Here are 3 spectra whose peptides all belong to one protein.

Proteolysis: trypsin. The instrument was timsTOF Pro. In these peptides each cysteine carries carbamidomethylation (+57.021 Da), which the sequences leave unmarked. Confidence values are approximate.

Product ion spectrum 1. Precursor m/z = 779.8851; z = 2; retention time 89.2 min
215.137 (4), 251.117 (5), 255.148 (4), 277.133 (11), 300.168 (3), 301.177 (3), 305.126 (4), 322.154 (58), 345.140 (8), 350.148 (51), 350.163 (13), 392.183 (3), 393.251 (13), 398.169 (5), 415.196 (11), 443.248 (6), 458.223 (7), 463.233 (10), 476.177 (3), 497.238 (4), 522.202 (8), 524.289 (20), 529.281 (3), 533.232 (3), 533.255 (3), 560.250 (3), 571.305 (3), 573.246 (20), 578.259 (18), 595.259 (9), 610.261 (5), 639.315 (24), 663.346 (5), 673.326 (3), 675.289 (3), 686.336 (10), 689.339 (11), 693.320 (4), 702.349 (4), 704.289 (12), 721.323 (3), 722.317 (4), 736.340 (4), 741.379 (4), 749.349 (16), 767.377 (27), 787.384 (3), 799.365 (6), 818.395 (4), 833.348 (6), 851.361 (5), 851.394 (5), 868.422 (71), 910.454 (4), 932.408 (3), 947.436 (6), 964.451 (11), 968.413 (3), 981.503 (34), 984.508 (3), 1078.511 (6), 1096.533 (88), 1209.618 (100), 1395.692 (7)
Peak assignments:
y3 +FVK: 393.25
y4 +M: 524.29
y5 +D: 639.32
y6 +Q: 767.38
y7 +T: 868.42
y8 +L: 981.50
y9 +D: 1096.53
y10 +L: 1209.62
y11 +W: 1395.69
b2 +YW: 350.15
b3 +L: 463.23
b4 +D: 578.26
y7-17: 851.39
y11-18^2: 689.34
b4-18: 560.25
a2: 322.15
int LT: 215.14
int WL: 300.17
int TQD: 345.14
int WLD: 415.20
int LDLT: 443.25
int DLTQ: 458.22
int TQDM: 476.18
int QDMF: 522.20
Call: YWLDLTQDMFVK (confidence 0.99)

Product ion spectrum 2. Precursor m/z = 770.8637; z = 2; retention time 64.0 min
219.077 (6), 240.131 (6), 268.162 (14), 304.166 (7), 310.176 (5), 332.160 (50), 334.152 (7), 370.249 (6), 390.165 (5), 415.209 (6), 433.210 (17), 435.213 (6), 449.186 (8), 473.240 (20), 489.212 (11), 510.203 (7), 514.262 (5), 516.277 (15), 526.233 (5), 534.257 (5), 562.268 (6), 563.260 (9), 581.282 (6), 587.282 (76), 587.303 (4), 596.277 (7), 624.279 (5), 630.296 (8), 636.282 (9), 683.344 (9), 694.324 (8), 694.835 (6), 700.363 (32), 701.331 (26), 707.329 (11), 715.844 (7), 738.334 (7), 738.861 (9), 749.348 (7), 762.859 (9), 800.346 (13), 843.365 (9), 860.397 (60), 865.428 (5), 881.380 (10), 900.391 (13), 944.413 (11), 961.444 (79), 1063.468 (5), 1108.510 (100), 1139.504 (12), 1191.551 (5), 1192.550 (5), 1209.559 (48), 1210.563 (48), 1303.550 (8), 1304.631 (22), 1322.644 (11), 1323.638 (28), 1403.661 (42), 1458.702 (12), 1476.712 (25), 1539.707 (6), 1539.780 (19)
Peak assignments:
y2 +YK: 310.18
y3 +Y: 473.24
y4 +N: 587.28
y5 +I: 700.36
y6 +C: 860.40
y7 +T: 961.44
y8 +F: 1108.51
y9 +T: 1209.56
y10 +L: 1322.64
b2 +M(ox)A: 219.08
b3 +L: 332.16
b4 +T: 433.21
y5-17: 683.34
y6-17: 843.37
y7-17: 944.41
y9-18: 1191.55
y9-18^2: 596.28
y10-18: 1304.63
b5-64: 516.28
b5-18: 562.27
a3: 304.17
prec-64^2: 738.86
int TCIN: 489.21
int TFTC: 510.20
y9-18+i: 1192.55
y9+i: 1210.56
Call: M(ox)ALTFTCINYYK (confidence 0.99)

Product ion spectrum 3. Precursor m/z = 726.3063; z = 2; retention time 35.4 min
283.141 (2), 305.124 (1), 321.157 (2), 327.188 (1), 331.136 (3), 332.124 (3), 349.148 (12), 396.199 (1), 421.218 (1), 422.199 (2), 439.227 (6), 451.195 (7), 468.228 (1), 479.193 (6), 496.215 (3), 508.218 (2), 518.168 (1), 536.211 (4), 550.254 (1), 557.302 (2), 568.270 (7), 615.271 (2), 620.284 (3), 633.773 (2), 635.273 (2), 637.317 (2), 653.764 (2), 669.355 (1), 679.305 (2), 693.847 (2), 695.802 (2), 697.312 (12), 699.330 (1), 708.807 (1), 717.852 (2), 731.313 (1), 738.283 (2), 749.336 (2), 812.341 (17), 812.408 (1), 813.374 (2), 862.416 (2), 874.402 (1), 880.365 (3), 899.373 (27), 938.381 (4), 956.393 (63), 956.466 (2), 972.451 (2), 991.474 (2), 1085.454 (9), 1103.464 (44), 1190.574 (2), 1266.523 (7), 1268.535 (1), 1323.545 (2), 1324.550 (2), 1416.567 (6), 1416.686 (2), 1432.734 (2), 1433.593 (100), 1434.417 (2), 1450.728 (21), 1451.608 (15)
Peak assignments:
y3 +TYR: 439.23
y4 +E: 568.27
y5 +E: 697.31
y6 +D: 812.34
y7 +S: 899.37
y8 +G: 956.39
y9 +F: 1103.46
y10 +Y: 1266.52
y10^2: 633.77
y11 +G: 1323.55
b3 +QGY: 349.15
b4 +F: 496.22
y3-18: 421.22
y3-17: 422.20
y4-18: 550.25
y5-18: 679.31
y8-18: 938.38
y9-18: 1085.45
y11-17^2: 653.76
b3-18: 331.14
b3-17: 332.12
b4-17: 479.19
b5-17: 536.21
a3: 321.16
prec: 1451.61
y11+i: 1324.55
Call: QGYFGSDEETYR (confidence 0.99)

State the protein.
Sushi domain-containing protein (LOC110509015, A0A8C7RRS6, Oncorhynchus mykiss).

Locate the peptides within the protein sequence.
QGYFGSDEETYR (35-46), MALTFTCINYYK (312-323), YWLDLTQDMFVK (414-425).

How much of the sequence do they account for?
36 out of 466 residues (8%).